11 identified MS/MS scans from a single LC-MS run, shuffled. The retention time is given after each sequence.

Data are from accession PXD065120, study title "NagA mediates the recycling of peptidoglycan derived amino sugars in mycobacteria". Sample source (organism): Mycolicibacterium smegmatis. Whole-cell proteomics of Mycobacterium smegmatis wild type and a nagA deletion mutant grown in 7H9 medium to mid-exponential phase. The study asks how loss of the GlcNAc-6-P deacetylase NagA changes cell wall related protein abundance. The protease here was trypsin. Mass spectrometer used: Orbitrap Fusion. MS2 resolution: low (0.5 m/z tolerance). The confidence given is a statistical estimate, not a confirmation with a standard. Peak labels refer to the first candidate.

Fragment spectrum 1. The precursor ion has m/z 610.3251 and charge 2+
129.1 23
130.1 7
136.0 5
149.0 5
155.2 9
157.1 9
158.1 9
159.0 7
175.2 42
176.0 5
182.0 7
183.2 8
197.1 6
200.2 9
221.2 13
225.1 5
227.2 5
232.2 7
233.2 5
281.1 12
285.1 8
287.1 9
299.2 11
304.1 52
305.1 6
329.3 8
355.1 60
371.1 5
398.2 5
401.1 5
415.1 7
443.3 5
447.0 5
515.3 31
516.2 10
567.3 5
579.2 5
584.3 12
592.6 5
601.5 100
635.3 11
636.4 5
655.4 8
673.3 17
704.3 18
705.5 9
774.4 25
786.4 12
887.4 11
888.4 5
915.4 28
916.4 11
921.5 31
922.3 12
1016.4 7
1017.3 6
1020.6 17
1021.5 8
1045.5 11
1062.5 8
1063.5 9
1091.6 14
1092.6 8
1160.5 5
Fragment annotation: y(1) 175.2, y(2) 232.2, y(3) 329.3, y(7) 673.3, y(8) 774.4, y(9) 921.5, y(10) 1020.6, y(11) 1091.6, b(2) 200.2, b(3) 299.2, b(11) 1045.5, y(1)-H2O 157.1, y(1)-NH3 158.1, y(7)-H2O 655.4, b(2)-H2O 182.0, b(2)-NH3 183.2, b(3)-H2O 281.1, precursor-H2O^2 601.5, y(9) M+1 922.3, y(10) M+1 1021.5, y(11) M+1 1092.6
Rank 1: KAVFTGGTEPGR
How sure: 0.98
RT (min): 23.4

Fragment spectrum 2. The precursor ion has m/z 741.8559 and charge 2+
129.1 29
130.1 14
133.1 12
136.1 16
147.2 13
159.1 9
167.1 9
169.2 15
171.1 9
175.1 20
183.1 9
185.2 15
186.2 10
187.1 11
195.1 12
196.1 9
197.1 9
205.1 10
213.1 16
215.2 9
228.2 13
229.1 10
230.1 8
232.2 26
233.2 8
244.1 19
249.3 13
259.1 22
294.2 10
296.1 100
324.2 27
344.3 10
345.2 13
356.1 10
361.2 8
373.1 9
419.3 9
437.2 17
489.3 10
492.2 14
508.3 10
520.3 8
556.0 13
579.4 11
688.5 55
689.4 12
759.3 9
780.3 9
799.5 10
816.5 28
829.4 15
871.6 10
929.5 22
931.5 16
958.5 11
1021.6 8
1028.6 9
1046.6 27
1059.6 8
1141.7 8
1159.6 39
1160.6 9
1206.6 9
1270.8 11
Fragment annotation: y(1) 175.1, y(2) 232.2, y(3) 345.2, y(4) 492.2, y(6) 688.5, y(7) 816.5, y(8) 931.5, y(9) 1046.6, y(10) 1159.6, b(2) 324.2, b(3) 437.2, y(2)-NH3 215.2, y(7)-NH3 799.5, a(1) 133.1, a(2) 296.1, imm Y 136.1, y(6) M+1 689.4, y(10) M+1 1160.6
Rank 1: C[Carbamidomethyl]YLDDQPVFLGR
How sure: 0.99
RT (min): 75.3

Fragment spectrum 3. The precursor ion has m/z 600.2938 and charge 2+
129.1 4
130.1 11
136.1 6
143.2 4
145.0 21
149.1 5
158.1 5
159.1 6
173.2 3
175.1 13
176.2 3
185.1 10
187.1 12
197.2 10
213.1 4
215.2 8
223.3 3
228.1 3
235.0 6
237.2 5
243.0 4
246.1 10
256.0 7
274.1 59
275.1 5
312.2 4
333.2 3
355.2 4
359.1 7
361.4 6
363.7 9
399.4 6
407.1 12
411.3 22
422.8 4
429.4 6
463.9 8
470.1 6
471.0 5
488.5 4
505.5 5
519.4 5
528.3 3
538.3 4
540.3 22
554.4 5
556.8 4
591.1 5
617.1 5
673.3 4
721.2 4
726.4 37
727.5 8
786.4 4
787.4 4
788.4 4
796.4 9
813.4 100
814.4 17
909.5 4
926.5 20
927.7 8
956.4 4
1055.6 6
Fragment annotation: y(1) 175.1, y(3) 411.3, y(4) 540.3, y(5) 726.4, y(5)^2 363.7, y(6) 813.4, y(6)^2 407.1, y(7) 926.5, y(8) 1055.6, y(8)^2 528.3, y(9)^2 556.8, b(2) 145.0, y(1)-NH3 158.1, y(6)-NH3 796.4, y(7)-NH3 909.5, a(3) 246.1, a(4) 359.1, b(3) or y(2) 274.1, imm W 159.1, y(5) M+1 727.5, y(6) M+1 814.4, y(7) M+1 927.7
Rank 1: SGEISWEHVR
How sure: 0.99
RT (min): 33.3

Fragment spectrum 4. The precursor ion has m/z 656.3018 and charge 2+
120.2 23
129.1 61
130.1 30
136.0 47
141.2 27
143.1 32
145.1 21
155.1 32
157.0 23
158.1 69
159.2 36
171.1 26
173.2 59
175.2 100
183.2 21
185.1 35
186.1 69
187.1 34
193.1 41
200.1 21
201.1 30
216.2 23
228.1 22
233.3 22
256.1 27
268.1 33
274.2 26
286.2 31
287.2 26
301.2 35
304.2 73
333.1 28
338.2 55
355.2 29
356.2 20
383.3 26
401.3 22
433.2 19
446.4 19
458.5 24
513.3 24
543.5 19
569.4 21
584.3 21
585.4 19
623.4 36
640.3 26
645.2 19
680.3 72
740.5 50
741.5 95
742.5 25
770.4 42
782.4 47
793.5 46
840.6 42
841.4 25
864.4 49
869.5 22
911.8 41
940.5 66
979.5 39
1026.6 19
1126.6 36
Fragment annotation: y(1) 175.2, y(2) 304.2, y(5) 623.4, y(6) 680.3, y(7) 793.5, y(8) 864.4, y(9) 979.5, y(10) 1126.6, b(2) 186.1, b(3) 333.1, y(1)-H2O 157.0, y(3)-H2O 401.3, a(2) 158.1, imm F 120.2
Rank 1: NAFDAIGGFDER
How sure: 0.99
RT (min): 70.7

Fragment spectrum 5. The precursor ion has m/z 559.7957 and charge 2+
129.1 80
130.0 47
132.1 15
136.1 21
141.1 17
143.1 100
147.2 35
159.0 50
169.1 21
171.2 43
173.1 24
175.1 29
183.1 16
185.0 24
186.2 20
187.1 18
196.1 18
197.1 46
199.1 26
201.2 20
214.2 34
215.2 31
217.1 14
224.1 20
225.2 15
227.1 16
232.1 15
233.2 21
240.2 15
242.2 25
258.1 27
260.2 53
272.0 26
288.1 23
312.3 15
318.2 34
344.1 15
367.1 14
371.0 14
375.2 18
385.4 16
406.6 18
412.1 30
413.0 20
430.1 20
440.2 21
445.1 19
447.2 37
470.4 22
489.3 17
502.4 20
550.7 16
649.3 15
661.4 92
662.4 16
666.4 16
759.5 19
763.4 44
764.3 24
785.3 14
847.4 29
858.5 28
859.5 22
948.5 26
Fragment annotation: y(1) 147.2, y(3) 318.2, y(4) 447.2, y(6) 661.4, y(7) 847.4, y(8) 948.5, b(2) 171.2, b(8) 858.5, y(1)-H2O 129.1, b(4)-H2O 440.2, a(2) 143.1, precursor-H2O^2 550.7, imm W 159.0, y(6) M+1 662.4
Rank 1: GLTWTIEGNK
How sure: 0.99
RT (min): 54.0

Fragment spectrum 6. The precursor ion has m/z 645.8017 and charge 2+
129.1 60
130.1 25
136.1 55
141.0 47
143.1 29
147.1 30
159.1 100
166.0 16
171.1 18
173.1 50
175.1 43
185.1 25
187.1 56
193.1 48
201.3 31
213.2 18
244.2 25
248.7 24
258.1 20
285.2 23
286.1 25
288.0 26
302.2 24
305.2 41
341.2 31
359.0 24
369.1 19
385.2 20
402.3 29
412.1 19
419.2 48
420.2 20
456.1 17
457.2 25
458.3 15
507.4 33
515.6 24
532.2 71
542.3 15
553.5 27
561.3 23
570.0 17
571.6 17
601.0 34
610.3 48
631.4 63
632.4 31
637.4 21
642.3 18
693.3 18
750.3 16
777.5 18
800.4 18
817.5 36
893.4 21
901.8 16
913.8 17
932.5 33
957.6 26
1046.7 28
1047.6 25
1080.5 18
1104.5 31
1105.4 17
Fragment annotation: y(1) 147.1, y(3) 305.2, y(4) 419.2, y(5) 532.2, y(6) 631.4, y(7) 817.5, y(8) 932.5, y(10) 1104.5, y(11)^2 610.3, b(2) 187.1, b(4) 359.0, y(1)-H2O 129.1, y(7)-NH3 800.4, b(4)-H2O 341.2, b(5)-H2O 456.1, b(6)-H2O 642.3, y(6) M+1 632.4, y(10) M+1 1105.4
Rank 1: ADGDDWVLNGTK
How sure: 0.99
RT (min): 53.3

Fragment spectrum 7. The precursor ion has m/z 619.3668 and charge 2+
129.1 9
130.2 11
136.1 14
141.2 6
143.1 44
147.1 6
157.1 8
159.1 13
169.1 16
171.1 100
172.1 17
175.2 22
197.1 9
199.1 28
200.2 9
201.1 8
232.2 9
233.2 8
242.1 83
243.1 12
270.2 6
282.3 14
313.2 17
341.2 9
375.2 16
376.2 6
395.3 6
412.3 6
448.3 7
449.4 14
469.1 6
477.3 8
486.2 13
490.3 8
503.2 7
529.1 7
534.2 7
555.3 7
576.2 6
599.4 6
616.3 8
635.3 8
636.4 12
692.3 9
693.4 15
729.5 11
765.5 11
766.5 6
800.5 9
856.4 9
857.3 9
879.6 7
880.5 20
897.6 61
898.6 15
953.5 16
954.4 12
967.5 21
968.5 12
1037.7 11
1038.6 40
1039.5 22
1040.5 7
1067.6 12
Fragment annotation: y(1) 147.1, y(3) 375.2, y(4) 503.2, y(5) 616.3, y(6) 729.5, y(7) 800.5, y(8) 897.6, y(8)^2 449.4, y(10) 1067.6, y(10)^2 534.2, b(2) 171.1, b(3) 242.1, b(4) 341.2, y(1)-H2O 129.1, y(1)-NH3 130.2, y(4)-NH3 486.2, y(5)-NH3 599.4, a(2) 143.1, a(4) 313.2, y(8) M+1 898.6
Rank 1: AVAVPAILQNNK
How sure: 0.99
RT (min): 54.6

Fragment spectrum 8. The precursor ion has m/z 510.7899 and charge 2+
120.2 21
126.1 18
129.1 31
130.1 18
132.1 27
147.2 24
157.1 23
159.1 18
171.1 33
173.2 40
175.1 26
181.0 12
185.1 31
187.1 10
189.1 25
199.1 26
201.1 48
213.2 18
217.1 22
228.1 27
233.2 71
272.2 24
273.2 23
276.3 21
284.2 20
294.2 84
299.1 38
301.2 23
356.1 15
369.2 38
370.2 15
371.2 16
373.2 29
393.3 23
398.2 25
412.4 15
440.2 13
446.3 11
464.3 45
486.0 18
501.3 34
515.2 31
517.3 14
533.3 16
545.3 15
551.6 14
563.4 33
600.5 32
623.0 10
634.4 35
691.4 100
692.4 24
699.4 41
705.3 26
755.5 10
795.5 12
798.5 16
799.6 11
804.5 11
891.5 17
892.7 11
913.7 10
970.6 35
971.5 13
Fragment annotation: y(1) 147.2, y(2) 294.2, y(3) 393.3, y(4) 464.3, y(5) 563.4, y(6) 634.4, y(7) 691.4, y(8) 804.5, y(9) 891.5, b(2) 217.1, y(1)-H2O 129.1, b(2)-H2O 199.1, b(4)-H2O 369.2, b(5)-H2O 440.2, a(2) 189.1, y(4)-H2O or y(9)^2 446.3, precursor-H2O^2 501.3, imm F 120.2, y(7) M+1 692.4, y(9) M+1 892.7
Rank 1: ESIGAVAVFK
How sure: 0.99
RT (min): 55.3

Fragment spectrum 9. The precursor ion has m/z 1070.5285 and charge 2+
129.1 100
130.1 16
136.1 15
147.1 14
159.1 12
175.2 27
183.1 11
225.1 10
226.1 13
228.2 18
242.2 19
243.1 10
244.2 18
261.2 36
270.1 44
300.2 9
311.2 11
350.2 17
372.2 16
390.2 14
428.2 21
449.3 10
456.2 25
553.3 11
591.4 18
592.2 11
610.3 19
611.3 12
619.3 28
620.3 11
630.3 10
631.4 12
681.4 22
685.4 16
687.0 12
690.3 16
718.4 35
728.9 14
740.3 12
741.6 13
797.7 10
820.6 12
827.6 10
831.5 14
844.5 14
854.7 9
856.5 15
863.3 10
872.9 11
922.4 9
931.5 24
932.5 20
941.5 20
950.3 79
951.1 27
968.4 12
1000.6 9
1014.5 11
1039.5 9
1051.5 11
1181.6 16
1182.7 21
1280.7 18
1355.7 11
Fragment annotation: y(1) 147.1, y(2) 261.2, y(3) 390.2, y(4) 553.3, y(5) 610.3, y(6) 681.4, y(7) 844.5, y(10) 1181.6, y(10)^2 591.4, y(11) 1280.7, y(14)^2 872.9, y(16)^2 950.3, b(2) 242.2, y(1)-H2O 129.1, y(3)-H2O 372.2, y(9)-NH3 1051.5, b(2)-NH3 225.1, y(8) or a(8) 931.5, imm Y 136.1, imm W 159.1
Rank 1: LKPGDWYVIHSYAGYENK
How sure: 0.99
RT (min): 59.0

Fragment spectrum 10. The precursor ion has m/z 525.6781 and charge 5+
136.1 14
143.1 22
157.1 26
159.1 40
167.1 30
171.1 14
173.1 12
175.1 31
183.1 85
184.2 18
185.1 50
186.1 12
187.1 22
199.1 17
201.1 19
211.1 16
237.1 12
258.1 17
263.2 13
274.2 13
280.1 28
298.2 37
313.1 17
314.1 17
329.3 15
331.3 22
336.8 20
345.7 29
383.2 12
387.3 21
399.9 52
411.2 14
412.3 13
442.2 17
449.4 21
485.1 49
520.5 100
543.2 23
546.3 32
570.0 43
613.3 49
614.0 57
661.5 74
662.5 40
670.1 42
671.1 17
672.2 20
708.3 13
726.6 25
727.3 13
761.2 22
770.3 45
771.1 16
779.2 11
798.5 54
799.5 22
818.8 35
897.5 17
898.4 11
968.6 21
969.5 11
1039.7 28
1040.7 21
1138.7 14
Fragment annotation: y(1) 175.1, y(2) 274.2, y(3) 387.3, y(5) 661.5, y(6) 798.5, y(6)^2 399.9, y(7) 897.5, y(7)^2 449.4, y(8) 968.6, y(9) 1039.7, y(9)^2 520.5, y(10) 1138.7, y(10)^2 570.0, y(11)^2 613.3, y(12)^2 670.1, y(13)^2 726.6, y(14)^2 770.3, y(15)^2 818.8, y(15)^3 546.3, b(3) 331.3, b(6) 708.3, b(7) 779.2, b(2)-H2O 199.1, b(3)-H2O 313.1, b(4)-H2O 442.2, b(5)-H2O 543.2, y(13)^3 or y(8)^2 485.1, b(7)-H2O or y(14)-H2O^2 761.2, y(5) M+1 662.5, y(6) M+1 799.5, y(7) M+1 898.4, y(8) M+1 969.5, y(9) M+1 1040.7
Rank 1: ESNETM[Oxidation]APIPSLLSVAAVHHHLVR
How sure: 0.99
RT (min): 62.8

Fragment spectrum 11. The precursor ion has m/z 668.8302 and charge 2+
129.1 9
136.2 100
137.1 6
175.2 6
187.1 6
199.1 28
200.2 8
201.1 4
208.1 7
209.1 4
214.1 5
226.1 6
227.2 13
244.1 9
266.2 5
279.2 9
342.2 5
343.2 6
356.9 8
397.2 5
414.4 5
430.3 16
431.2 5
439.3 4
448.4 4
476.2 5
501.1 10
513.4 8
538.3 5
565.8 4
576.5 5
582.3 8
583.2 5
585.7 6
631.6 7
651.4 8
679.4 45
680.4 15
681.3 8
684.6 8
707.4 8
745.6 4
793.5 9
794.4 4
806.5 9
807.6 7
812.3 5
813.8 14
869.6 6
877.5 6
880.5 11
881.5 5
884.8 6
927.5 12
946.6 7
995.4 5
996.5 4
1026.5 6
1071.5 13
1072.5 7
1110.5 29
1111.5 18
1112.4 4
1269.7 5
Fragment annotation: y(1) 175.2, y(4) 582.3, y(5) 679.4, y(6) 793.5, y(6)^2 397.2, y(7) 880.5, y(9) 1110.5, b(2) 227.2, b(3) 342.2, b(4)-H2O 439.3, a(2) 199.1, imm Y 136.2, y(5) M+1 680.4, y(6) M+1 794.4, y(7) M+1 881.5, y(9) M+1 1111.5
Rank 1: ILDDSNPPFYR
How sure: 0.99
RT (min): 59.4